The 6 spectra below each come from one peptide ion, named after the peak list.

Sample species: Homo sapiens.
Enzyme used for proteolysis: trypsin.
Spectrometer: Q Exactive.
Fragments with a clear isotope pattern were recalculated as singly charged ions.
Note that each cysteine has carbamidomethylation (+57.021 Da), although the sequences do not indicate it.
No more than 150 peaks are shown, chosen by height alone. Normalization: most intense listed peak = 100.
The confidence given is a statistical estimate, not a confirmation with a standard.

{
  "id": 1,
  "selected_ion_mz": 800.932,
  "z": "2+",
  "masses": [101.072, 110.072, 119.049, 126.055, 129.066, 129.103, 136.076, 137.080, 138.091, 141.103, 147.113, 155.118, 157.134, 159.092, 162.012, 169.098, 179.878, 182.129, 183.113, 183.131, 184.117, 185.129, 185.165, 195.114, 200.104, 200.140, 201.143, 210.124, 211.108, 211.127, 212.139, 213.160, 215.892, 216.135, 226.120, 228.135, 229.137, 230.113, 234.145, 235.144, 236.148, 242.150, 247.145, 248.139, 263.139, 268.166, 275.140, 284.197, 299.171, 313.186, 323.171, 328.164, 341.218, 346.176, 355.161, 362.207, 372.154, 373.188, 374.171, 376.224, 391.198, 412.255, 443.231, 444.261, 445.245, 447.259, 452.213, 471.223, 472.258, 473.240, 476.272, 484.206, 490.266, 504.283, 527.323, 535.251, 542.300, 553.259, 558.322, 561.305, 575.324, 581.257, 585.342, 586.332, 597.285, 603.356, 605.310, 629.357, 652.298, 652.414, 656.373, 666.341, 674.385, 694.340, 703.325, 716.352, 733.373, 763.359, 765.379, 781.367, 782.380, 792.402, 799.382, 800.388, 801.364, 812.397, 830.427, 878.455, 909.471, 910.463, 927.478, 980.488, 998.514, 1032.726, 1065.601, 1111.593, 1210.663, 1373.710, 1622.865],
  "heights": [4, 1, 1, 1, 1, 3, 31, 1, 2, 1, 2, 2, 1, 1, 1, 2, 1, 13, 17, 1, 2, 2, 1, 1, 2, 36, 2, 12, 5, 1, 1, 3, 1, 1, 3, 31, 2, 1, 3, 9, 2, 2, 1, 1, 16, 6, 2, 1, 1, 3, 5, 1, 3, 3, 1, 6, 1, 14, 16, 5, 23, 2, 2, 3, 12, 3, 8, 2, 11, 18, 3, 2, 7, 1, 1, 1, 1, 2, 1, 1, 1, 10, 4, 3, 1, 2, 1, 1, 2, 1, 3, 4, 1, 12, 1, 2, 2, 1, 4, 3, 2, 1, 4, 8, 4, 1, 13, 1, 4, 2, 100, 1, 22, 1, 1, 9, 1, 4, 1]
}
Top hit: TLQNLEEVLANTQK
Chance of being right: 90%
Could also be: none close
Ions assigned: [(147.113, "y1+"), (376.224, "y3+"), (490.266, "y4+"), (561.305, "y5+"), (674.385, "y6+"), (927.478, "b8+"), (1111.593, "b10+"), (129.103, "y1-H2O+"), (472.258, "y4-H2O+"), (473.240, "y4-NH3+"), (656.373, "y6-H2O+"), (443.231, "y8-NH3++"), (909.471, "b8-H2O+"), (910.463, "b8-NH3+"), (792.402, "precursor-NH3++"), (284.197, "internal-VLA"), (299.171, "internal-LAN"), (101.072, "immonium Q")]

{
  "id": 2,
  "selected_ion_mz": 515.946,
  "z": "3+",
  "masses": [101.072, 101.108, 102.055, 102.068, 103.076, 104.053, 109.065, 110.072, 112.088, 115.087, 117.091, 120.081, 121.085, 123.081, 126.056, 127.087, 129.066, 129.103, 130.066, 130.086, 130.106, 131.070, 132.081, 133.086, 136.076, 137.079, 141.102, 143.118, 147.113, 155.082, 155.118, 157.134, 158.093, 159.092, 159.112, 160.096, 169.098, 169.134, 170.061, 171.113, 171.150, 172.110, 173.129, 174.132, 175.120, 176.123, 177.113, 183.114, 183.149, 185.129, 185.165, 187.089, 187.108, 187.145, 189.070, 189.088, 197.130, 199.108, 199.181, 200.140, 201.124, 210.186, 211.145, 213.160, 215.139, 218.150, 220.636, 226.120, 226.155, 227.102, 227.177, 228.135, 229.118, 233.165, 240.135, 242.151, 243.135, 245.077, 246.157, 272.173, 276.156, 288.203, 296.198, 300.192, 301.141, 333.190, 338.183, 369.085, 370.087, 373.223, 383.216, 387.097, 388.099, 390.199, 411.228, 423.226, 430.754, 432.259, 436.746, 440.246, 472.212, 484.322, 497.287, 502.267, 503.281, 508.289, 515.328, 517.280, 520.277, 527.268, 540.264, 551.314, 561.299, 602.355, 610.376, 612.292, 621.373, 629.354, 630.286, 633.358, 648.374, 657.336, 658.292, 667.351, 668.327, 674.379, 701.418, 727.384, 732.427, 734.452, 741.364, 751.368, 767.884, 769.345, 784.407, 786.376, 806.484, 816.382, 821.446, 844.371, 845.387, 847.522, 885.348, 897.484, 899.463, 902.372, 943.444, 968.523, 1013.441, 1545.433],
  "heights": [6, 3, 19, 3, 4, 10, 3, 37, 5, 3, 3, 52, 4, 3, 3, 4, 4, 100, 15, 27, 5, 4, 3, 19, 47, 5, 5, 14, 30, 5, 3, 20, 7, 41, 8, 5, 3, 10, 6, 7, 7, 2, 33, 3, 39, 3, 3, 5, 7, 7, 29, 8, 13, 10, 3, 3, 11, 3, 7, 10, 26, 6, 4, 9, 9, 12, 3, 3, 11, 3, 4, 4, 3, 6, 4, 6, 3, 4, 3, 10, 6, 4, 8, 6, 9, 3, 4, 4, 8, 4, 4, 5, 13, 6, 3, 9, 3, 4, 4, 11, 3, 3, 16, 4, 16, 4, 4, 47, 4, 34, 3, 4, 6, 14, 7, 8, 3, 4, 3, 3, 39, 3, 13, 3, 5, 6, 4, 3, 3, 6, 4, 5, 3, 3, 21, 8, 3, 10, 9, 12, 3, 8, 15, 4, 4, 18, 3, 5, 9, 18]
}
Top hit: KTNMHIFIESGLR
Chance of being right: 90%
Could also be: none close
Ions assigned: [(175.120, "y1+"), (288.203, "y2+"), (432.259, "y4+"), (561.299, "y5+"), (674.379, "y6+"), (821.446, "y7+"), (411.228, "y7++"), (612.292, "b5+"), (158.093, "y1-NH3+"), (229.118, "b4-H2O++"), (101.108, "a1+"), (102.055, "immonium E"), (104.053, "immonium M"), (110.072, "immonium H"), (112.088, "immonium R-NH3"), (120.081, "immonium F"), (121.085, "immonium F 13C"), (176.123, "y1+ 13C")]

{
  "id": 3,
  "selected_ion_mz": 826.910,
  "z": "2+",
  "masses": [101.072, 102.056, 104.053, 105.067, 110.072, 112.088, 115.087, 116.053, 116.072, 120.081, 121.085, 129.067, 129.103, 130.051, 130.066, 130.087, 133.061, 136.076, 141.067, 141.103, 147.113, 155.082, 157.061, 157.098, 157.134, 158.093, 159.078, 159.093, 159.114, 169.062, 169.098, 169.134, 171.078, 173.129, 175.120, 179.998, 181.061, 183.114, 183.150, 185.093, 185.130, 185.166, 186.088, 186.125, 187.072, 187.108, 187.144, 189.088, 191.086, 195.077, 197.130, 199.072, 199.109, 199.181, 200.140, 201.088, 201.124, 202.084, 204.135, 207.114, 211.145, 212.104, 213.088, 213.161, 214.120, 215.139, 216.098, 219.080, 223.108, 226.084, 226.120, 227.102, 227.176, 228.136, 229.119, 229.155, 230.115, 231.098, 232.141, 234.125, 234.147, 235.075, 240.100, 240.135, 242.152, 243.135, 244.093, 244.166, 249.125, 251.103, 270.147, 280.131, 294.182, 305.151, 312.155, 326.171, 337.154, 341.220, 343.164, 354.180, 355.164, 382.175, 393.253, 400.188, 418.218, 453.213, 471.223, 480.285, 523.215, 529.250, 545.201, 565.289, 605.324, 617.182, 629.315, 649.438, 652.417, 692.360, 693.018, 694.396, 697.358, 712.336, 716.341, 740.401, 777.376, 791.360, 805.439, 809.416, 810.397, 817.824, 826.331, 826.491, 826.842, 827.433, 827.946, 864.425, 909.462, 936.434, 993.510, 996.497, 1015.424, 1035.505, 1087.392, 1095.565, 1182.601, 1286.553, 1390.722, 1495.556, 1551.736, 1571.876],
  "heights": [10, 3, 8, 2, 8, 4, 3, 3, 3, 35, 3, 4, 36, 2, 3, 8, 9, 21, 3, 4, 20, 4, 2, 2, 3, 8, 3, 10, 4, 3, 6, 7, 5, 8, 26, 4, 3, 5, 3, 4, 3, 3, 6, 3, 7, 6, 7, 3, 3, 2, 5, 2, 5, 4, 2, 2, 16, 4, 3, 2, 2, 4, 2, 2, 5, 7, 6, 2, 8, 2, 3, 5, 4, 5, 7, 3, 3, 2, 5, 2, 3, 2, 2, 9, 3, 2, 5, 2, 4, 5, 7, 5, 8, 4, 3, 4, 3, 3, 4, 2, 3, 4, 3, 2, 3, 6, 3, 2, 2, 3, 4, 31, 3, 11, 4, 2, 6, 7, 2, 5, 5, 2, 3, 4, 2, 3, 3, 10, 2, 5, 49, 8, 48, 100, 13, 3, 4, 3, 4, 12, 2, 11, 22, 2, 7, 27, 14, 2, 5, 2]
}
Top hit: EGVNASVSSDVQSVFK
Chance of being right: 90%
Could also be: none close
Ions assigned: [(147.113, "y1+"), (294.182, "y2+"), (393.253, "y3+"), (480.285, "y4+"), (909.462, "y8+"), (996.497, "y9+"), (1095.565, "y10+"), (1182.601, "y11+"), (187.072, "b2+"), (400.188, "b4+"), (471.223, "b5+"), (129.103, "y1-H2O+"), (130.087, "y1-NH3+"), (169.062, "b2-H2O+"), (382.175, "b4-H2O+"), (453.213, "b5-H2O+"), (102.056, "a1+"), (159.078, "a2+"), (101.072, "immonium Q"), (120.081, "immonium F"), (121.085, "immonium F 13C")]

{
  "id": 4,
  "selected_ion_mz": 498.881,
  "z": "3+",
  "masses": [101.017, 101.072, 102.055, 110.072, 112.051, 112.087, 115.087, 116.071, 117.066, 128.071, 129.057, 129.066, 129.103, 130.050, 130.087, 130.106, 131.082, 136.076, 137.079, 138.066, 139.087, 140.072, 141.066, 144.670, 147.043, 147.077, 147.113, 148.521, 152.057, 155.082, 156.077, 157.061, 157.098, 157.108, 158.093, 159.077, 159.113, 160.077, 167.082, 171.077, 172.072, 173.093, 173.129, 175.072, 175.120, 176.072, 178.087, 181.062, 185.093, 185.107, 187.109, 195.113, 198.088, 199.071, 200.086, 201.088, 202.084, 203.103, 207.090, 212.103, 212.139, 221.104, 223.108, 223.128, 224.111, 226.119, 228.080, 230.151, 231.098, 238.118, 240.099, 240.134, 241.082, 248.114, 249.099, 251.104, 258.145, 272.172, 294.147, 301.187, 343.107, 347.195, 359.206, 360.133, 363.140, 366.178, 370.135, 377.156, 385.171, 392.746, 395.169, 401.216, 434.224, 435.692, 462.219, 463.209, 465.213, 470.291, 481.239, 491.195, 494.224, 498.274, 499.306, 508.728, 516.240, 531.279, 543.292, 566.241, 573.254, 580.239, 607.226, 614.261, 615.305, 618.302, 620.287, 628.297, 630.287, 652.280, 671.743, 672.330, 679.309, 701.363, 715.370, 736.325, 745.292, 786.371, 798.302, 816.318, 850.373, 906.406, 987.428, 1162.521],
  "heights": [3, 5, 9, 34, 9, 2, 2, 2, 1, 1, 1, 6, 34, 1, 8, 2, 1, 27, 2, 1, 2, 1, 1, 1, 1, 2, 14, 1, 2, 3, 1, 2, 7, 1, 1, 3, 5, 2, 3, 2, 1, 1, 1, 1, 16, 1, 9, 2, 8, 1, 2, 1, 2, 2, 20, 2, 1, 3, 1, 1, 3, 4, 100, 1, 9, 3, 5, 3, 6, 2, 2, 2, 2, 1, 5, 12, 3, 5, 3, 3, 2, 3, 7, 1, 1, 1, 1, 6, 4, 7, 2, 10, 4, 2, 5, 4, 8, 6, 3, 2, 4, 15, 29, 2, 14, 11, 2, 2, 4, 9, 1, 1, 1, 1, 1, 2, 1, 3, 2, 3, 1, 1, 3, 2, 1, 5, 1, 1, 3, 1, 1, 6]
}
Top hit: SYEQHNGVDGNM[+15.9949]K
Chance of being right: 99%
Could also be: none close
Ions assigned: [(147.113, "y1+"), (294.147, "y2+"), (465.213, "y4+"), (580.239, "y5+"), (679.309, "y6+"), (736.325, "y7+"), (850.373, "y8+"), (987.428, "y9+"), (494.224, "y9++"), (251.104, "b2+"), (816.318, "b7+"), (129.103, "y1-H2O+"), (130.087, "y1-NH3+"), (230.151, "y2-CH4SO+"), (401.216, "y4-CH4SO+"), (516.240, "y5-CH4SO+"), (672.330, "y7-CH4SO+"), (786.371, "y8-CH4SO+"), (462.219, "y9-CH4SO++"), (614.261, "y11-NH3++"), (798.302, "b7-H2O+"), (223.108, "a2+"), (377.156, "internal-EQH-H2O"), (395.169, "internal-EQH"), (101.072, "immonium Q"), (102.055, "immonium E"), (110.072, "immonium H"), (136.076, "immonium Y"), (130.106, "y1-H2O+ 13C"), (137.079, "immonium Y 13C"), (224.111, "a2+ 13C")]

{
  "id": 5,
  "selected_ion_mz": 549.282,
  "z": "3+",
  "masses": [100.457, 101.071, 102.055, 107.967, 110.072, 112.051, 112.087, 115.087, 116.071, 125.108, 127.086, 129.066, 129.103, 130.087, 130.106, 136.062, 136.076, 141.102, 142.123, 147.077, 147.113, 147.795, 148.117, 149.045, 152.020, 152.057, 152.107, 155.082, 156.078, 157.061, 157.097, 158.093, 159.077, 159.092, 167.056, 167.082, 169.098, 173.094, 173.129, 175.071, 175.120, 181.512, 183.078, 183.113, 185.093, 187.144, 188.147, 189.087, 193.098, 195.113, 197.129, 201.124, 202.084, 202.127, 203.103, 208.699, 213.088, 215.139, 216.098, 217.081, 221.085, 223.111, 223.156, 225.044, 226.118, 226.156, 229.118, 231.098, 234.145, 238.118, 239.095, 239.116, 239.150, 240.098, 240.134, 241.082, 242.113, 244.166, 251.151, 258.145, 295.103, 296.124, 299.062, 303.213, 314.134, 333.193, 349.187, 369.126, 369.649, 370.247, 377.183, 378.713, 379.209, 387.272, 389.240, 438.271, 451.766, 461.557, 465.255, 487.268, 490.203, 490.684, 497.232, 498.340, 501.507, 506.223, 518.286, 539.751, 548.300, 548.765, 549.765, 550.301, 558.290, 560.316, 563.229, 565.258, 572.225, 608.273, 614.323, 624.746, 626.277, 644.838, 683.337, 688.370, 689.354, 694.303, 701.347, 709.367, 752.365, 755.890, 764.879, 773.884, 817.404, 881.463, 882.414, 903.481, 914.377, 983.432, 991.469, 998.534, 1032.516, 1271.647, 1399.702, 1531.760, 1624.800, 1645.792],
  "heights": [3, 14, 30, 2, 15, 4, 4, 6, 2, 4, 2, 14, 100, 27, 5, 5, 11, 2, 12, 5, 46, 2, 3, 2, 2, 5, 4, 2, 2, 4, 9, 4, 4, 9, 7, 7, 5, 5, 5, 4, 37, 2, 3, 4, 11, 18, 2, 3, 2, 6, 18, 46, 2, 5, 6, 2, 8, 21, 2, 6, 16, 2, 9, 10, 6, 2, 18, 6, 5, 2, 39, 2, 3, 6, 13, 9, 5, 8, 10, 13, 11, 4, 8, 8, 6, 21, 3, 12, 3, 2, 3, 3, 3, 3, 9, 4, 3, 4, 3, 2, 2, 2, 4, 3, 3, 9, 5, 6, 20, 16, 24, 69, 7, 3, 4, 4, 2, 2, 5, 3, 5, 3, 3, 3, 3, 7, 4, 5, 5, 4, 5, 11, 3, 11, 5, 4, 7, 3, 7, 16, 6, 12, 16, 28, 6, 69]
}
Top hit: VEEQKEEQKELEK
Chance of being right: 99%
Could also be: none close
Ions assigned: [(147.113, "y1+"), (389.240, "y3+"), (518.286, "y4+"), (903.481, "y7+"), (1032.516, "y8+"), (644.838, "y10++"), (709.367, "y11++"), (773.884, "y12++"), (229.118, "b2+"), (614.323, "b5+"), (129.103, "y1-H2O+"), (130.087, "y1-NH3+"), (258.145, "y2-H2O+"), (378.713, "y6-H2O++"), (379.209, "y6-NH3++"), (1271.647, "y10-NH3+"), (1399.702, "y11-H2O+"), (764.879, "y12-H2O++"), (983.432, "b8-NH3+"), (201.124, "a2+"), (101.071, "immonium Q"), (102.055, "immonium E"), (130.106, "y1-H2O+ 13C"), (148.117, "y1+ 13C"), (202.127, "a2+ 13C")]

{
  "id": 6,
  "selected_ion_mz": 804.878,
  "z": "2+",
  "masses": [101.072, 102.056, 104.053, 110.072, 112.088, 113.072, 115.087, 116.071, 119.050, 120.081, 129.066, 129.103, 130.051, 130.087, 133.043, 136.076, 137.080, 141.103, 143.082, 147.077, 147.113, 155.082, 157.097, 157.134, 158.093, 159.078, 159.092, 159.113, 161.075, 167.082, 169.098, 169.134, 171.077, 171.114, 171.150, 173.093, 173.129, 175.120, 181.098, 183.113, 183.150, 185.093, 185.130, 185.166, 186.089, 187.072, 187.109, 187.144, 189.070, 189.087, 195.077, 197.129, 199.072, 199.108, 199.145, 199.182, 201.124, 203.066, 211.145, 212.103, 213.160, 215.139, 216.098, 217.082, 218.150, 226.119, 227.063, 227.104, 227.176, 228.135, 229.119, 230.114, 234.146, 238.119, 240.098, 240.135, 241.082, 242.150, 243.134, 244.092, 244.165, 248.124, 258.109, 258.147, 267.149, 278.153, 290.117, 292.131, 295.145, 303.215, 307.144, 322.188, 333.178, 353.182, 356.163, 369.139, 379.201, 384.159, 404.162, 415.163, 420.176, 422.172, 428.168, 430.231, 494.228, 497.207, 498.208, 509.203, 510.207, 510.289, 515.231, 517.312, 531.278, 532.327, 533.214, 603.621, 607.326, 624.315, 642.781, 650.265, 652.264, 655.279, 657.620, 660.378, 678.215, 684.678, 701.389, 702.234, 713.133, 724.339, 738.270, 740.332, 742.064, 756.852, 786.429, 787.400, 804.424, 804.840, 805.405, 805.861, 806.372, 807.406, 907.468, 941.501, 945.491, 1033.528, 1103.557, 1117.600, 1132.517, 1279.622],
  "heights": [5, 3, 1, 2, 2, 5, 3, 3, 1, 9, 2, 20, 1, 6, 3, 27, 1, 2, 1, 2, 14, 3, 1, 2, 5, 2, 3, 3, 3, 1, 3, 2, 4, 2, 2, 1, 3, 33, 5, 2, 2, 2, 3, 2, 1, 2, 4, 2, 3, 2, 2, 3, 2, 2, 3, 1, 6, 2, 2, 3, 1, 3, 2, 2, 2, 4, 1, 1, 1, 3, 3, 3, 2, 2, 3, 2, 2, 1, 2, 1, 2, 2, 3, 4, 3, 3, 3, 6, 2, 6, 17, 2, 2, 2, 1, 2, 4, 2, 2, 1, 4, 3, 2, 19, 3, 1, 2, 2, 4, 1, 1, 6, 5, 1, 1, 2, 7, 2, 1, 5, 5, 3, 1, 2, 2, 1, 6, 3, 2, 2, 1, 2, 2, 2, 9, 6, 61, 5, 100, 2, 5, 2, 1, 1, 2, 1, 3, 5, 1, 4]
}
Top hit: GMTSESDSIGLTPGEK
Chance of being right: 99%
Could also be: none close
Ions assigned: [(147.113, "y1+"), (333.178, "y3+"), (430.231, "y4+"), (531.278, "y5+"), (701.389, "y7+"), (1103.557, "y11+"), (189.070, "b2+"), (290.117, "b3+"), (129.103, "y1-H2O+"), (130.087, "y1-NH3+"), (258.147, "y2-H2O+"), (161.075, "a2+"), (102.056, "immonium E"), (104.053, "immonium M")]